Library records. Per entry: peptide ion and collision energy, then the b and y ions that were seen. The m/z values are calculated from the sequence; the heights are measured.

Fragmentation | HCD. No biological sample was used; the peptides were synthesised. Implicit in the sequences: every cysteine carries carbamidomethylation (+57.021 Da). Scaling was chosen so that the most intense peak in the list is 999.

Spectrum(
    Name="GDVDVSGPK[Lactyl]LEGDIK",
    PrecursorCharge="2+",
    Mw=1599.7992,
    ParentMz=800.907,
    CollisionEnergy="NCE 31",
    mzs=[1115.594,387.151,1028.562,272.124,971.541,486.219,260.197,561.288,432.245,1329.690,173.056,147.113,674.372,486.274,1214.663,514.785,630.273,375.224,665.348,874.488,1040.526,464.225,607.835,1454.701],
    intensities=[999,795,548,338,313,249,248,221,215,202,185,178,165,163,109,56,37,28,25,20,18,12,10,5],
    ann=["y10","b4","y9","b3","y8","b5","y2","y5","y4","y12","b2","y1","y6","y8++","y11","y9++","b7","y3","y12++","y7","b10","b9++","y11++","b14"]
)

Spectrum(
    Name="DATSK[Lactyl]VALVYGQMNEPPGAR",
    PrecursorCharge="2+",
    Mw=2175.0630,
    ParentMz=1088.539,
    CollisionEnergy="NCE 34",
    mzs=[497.283,1219.552,1056.489,1318.621,1502.742,1431.705,1601.810,175.119,745.373,871.409,288.119,740.369,575.267,858.457,400.230,626.326,674.336,999.468,187.071,957.525,610.280,375.151,246.156],
    intensities=[999,785,430,385,372,250,132,130,117,85,84,83,76,67,67,66,56,53,42,26,18,17,16],
    ann=["y5","y11","y10","y12","y14","y13","y15","y1","b7","y8","b3","y7","b5","b8","y4","y6","b6","y9","b2","b9","y11++","b4","y2"]
)

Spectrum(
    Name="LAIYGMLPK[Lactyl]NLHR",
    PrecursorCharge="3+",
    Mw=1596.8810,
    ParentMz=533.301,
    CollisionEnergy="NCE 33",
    mzs=[836.474,418.741,185.128,475.283,175.119,1137.620,949.558,539.305,650.845,739.421,312.178,569.313,1300.683,298.213,1080.598,425.262,370.214,518.297],
    intensities=[999,468,249,125,124,121,105,70,68,64,62,51,48,36,34,27,15,12],
    ann=["y6","y6++","b2","y7++","y1","y9","y7","y4","y10++","y5","y2","y9++","y10","b3","y8","y3","y5++","b5"]
)

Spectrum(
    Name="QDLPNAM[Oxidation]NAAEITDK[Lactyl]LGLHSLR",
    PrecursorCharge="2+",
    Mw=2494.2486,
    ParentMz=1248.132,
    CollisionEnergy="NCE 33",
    mzs=[175.119,995.600,682.399,512.294,1211.674,1110.627,244.093,1324.758,375.235,1453.801,1524.838,795.484,357.177,1595.875,1709.918,625.378,727.404,288.203],
    intensities=[999,894,881,754,666,597,549,529,517,504,398,386,361,251,205,141,106,106],
    ann=["y1","y8","y6","y4","y10","y9","b2","y11","y3","y12","y13","y7","b3","y14","y15","y5","y12++","y2"]
)

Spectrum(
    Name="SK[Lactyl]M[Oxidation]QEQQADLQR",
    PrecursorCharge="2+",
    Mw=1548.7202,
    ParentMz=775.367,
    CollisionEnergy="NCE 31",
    mzs=[175.119,288.155,987.485,858.443,730.384,602.326,1262.579,416.262,531.289,1115.544,435.191,303.178,558.276,692.292,563.249,631.793,494.246,731.851,948.409,820.351,1134.473,624.282,1247.557,1019.446],
    intensities=[999,825,488,451,443,393,351,349,325,264,217,146,139,105,72,56,44,33,31,21,11,10,8,8],
    ann=["y1","b2","y8","y7","y6","y5","y10","y3","y4","y9","b3","y2","y9++","b5","b4","y10++","y8++","y11++","b7","b6","b9","b10++","b10","b8"]
)

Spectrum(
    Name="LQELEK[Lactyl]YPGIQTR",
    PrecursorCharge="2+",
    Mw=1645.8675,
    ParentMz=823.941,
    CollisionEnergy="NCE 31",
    mzs=[671.383,834.447,242.150,371.193,175.119,1034.563,1405.732,1276.690,1163.605,276.167,404.225,574.331,613.319,484.277,976.499,813.435,517.309,622.332,1073.551,336.195,1130.573],
    intensities=[999,491,480,423,296,247,219,180,176,112,91,89,61,54,40,20,15,14,8,8,7],
    ann=["y6","y7","b2","b3","y1","y8","y11","y10","y9","y2","y3","y5","b5","b4","b7","b6","y4","b10++","b8","y6++","b9"]
)

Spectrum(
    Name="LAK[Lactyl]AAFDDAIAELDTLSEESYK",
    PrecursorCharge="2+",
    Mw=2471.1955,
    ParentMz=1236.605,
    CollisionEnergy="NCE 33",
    mzs=[385.245,1384.648,742.325,956.457,456.282,1071.484,1313.611,1184.568,1497.732,397.208,526.251,527.319,855.409,655.293,1568.769,1798.823,1683.796,1945.891,975.478,310.176,904.441,185.128,674.387,147.113,789.414,1088.562,1288.642],
    intensities=[999,726,588,338,319,297,280,259,238,227,214,184,178,162,153,140,134,106,97,95,94,81,80,68,26,25,22],
    ann=["b3","y12","y6","y8","b4","y9","y11","y10","y13","y3","y4","b5","y7","y5","y14","y16","y15","y17","b9","y2","b8","b2","b6","y1","b7","b10","b12"]
)

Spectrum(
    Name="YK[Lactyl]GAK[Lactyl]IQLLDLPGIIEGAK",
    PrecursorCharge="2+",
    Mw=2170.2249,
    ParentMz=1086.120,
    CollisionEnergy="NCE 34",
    mzs=[784.456,421.208,897.540,364.187,1125.651,492.245,1012.567,517.298,692.361,275.171,404.214,147.113,1238.735,1366.794,1479.878,805.445,933.504,1808.053,218.150,1679.994,687.404],
    intensities=[999,370,329,322,270,264,227,217,174,158,158,158,149,144,112,97,62,55,48,38,34],
    ann=["y8","b3","y9","b2","y11","b4","y10","y5","b5","y3","y4","y1","y12","y13","y14","b6","b7","y17","y2","y15","y7"]
)